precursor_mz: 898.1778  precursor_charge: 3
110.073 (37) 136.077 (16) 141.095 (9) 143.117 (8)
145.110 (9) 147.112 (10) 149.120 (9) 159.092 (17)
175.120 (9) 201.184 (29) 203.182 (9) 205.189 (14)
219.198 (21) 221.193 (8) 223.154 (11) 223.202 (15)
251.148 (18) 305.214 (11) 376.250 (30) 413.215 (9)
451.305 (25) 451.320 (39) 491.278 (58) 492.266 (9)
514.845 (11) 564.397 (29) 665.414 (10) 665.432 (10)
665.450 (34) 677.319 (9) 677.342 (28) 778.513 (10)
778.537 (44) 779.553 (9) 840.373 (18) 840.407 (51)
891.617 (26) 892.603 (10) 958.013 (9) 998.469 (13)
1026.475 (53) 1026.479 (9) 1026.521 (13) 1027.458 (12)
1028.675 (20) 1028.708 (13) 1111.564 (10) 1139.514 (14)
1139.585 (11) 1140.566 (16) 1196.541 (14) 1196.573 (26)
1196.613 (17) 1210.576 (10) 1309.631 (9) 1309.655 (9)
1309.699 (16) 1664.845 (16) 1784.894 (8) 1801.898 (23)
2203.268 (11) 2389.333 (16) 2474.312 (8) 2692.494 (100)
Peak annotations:
| m/z | ion |
|---|---|
| 451.320 | y1+ |
| 564.397 | y2+ |
| 665.450 | y3+ |
| 778.537 | y4+ |
| 891.617 | y5+ |
| 1028.675 | y6+ |
| 514.845 | y6++ |
| 376.250 | b1+ |
| 491.278 | b2+ |
| 677.342 | b4+ |
| 840.407 | b5+ |
| 1026.479 | b6+ |
| 1139.585 | b7+ |
| 1196.573 | b8+ |
| 1309.655 | b9+ |
| 1664.845 | b12+ |
| 1801.898 | b13+ |
| 958.013 | b14++ |
| 1784.894 | b13-NH3+ |
| 223.154 | internal LH-CO |
| 251.148 | internal LH |
| 413.215 | internal GLQN |
| 110.073 | Imm-H |
| 136.077 | Imm-Y |
| 159.092 | Imm-W |
| 305.214 | cleaved tag |
Peptide candidates:
1. [iTRAQ8plex]-ADGEYWLGLQNLHLLTLK[iTRAQ8plex] (99%)
PTMs: an iTRAQ 8-plex tag on the N-terminus and an iTRAQ 8-plex tag on K18
Formula: C111[13C]14H198N30[15N]2O33
Monoisotopic mass: 2691.5209 Da
Explained intensity: 50%
Species: Felis catus
Measured neutral mass: 2691.512 Da
Order not fixed by the main ion series: G3-E4, Q10-L12

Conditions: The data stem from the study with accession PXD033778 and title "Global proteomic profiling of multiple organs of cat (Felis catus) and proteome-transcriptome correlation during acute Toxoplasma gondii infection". The sample originates from Felis catus. Recorded for this sample: time: 7 days post-infection. Digestion of the proteins employed trypsin. Spectra were acquired on TripleTOF 5600.